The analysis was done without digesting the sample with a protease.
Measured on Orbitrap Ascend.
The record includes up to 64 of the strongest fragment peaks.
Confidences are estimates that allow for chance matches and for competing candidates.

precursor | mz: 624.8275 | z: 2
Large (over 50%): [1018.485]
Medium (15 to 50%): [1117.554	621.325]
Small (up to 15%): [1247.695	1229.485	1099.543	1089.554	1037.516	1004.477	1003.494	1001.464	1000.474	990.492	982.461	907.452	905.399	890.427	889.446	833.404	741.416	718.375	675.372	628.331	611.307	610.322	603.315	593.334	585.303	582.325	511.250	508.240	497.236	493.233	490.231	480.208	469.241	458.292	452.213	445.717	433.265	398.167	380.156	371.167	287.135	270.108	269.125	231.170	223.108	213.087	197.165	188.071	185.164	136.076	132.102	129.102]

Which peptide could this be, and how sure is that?
KSYELPDGQVI
Estimated probability: 99%

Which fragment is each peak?
1018.485 -> b9, 621.325 -> b5, 1117.554 -> b10, 628.331 -> y6, 398.167 -> internal PDGQ, 231.170 -> y2, 833.404 -> b7, 1000.474 -> b9-H2O, 1001.464 -> b9-NH3, 497.236 -> internal PDGQV, 508.240 -> b4, 890.427 -> b8, 603.315 -> b5-H2O, 1089.554 -> a10, 132.102 -> y1, 1099.543 -> b10-H2O, 990.492 -> a9, 213.087 -> internal PD, 741.416 -> y7, 136.076 -> imm Y, 593.334 -> a5, 445.717 -> b8^2, 490.231 -> b4-H2O, 270.108 -> internal PDG, 610.322 -> y6-H2O, 718.375 -> b6, 493.233 -> internal SYEL, 611.307 -> y6-NH3

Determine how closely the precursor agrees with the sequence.
The deviation from the calculated m/z of 624.8272 is +0.5 ppm.

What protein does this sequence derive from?
Actin, cytoplasmic 2 (ACTG1, P63261), residues 238 to 248 (shared; other genes: 10).

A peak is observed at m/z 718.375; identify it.
What appears at m/z 718.375 is b6, namely the first 6 residues (KSYELP), charge 1+.